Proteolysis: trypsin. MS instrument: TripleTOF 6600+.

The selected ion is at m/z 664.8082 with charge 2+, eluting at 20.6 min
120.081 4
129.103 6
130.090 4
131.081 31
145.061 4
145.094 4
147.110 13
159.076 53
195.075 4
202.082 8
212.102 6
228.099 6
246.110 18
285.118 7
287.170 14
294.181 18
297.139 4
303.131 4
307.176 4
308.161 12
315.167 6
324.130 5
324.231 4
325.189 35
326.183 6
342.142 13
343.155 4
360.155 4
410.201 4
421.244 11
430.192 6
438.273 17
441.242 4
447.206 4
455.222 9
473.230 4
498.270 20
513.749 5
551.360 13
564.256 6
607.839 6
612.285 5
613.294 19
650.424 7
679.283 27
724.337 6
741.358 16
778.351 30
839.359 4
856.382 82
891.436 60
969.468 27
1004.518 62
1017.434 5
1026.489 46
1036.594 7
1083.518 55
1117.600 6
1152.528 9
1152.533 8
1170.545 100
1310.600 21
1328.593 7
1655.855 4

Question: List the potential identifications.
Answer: SASGGLDQDGFFK
How sure: high

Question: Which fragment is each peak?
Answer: {"immonium F": 120.08, "y1-H2O": 129.10, "a2": 131.08, "internal SG": 145.06, "y1": 147.11, "b2": 159.08, "internal SGG": 202.08, "b3-H2O": 228.10, "b3": 246.11, "b4-H2O": 285.12, "y2": 294.18, "b4": 303.13, "internal SGGL": 315.17, "b5-H2O": 342.14, "b5": 360.16, "y3": 441.24, "b6-H2O": 455.22, "b6": 473.23, "y4": 498.27, "y9++": 513.75, "y12-H2O++": 612.29, "y5": 613.29, "y6-NH3": 724.34, "y6": 741.36, "y7-NH3": 839.36, "y7": 856.38, "y8": 969.47, "b11-H2O": 1017.43, "y9": 1026.49, "y10": 1083.52, "y11-H2O": 1152.53, "y11": 1170.55}